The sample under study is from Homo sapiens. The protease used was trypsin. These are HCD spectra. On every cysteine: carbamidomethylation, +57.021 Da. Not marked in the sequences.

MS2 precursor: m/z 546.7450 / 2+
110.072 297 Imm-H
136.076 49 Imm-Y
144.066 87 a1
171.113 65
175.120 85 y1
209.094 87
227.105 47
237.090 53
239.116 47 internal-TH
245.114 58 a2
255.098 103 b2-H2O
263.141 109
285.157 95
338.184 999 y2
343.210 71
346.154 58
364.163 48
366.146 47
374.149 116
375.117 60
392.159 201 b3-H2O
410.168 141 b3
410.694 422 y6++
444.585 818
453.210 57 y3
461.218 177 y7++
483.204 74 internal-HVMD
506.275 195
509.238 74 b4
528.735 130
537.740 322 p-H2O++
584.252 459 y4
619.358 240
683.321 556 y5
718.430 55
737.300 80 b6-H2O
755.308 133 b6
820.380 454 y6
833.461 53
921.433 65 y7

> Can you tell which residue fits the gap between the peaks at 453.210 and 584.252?
It works out to 131.042, which fits methionine (M) (residue mass 131.040).

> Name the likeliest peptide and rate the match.
(ac)-ETHVMDYR, firm

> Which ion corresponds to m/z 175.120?
m/z 175.120 is identified as y1, representing the last residue (R), charge 1+.

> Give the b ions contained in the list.
b3, b4 and b6.